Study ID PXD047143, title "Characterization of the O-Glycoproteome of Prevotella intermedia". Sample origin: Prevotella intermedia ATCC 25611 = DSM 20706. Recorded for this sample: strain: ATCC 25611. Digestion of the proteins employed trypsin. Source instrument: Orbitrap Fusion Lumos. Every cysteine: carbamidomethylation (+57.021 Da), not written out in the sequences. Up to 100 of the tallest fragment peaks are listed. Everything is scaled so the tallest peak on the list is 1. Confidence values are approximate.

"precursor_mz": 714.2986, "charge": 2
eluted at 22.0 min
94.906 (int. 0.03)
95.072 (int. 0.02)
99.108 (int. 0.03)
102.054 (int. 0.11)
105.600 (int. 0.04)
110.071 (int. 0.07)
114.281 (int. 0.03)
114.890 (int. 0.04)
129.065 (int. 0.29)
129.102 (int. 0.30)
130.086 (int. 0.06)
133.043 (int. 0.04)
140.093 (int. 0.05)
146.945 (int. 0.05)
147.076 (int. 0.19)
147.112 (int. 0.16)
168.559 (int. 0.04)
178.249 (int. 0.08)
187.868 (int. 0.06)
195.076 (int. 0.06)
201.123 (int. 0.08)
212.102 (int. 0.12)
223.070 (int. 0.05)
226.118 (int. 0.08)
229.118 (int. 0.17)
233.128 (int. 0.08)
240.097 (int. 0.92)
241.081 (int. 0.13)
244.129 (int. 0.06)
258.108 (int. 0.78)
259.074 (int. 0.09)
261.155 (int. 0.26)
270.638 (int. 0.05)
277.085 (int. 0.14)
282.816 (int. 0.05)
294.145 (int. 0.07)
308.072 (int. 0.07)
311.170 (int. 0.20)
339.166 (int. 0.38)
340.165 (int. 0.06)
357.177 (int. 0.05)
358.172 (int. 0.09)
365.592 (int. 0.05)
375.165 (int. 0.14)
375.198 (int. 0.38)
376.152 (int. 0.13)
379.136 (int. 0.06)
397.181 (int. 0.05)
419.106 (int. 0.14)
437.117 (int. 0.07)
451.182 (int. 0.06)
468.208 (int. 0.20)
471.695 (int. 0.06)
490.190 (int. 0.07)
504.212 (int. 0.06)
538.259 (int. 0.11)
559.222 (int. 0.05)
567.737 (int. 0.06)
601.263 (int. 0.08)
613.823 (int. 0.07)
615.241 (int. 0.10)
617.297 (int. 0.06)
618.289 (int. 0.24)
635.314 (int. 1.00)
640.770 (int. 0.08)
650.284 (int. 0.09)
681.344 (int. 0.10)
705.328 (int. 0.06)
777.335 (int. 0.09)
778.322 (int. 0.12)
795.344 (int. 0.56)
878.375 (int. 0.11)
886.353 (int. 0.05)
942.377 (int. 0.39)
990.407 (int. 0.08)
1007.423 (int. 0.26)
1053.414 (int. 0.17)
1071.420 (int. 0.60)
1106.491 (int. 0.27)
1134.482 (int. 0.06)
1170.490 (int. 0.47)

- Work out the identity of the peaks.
  y1	147.112
y2	261.155
y3	375.198
y4	538.259
y5	635.314
y6	795.344
y7	942.377
y7^2	471.695
y8	1071.420
y9	1170.490
b2	258.108
b3	357.177
y1-H2O	129.102
y1-NH3	130.086
y2-NH3	244.129
y3-NH3	358.172
y5-NH3	618.289
y6-NH3	778.322
y7-CH4SO	878.375
y8-CH4SO	1007.423
y9-CH4SO	1106.491
y10-H2O^2	640.770
b2-H2O	240.097
b2-NH3	241.081
b3-H2O	339.166
b4-H2O	468.208
b5-H2O	615.241
a1	102.054
internal-VE-CO	201.123
internal-VE	229.118
internal-EM[+15.9949]-H2O	259.074
internal-EM[+15.9949]	277.085
internal-M[+15.9949]C	308.072
internal-PYN	375.165
internal-VEM[+15.9949]	376.152
internal-EM[+15.9949]C-H2O	419.106
internal-EM[+15.9949]C	437.117
internal-QVEM[+15.9949]	504.212
immonium C(cam)	133.043

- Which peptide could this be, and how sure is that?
  EQVEM[+15.9949]CPYNNK (prob. 99%)

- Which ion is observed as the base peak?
  The ion observed at m/z 635.314 is y5. It represents the last 5 residues (PYNNK), charge 1+.

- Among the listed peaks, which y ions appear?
  y1, y2, y3, y4, y5, y6, y7, y8 and y9.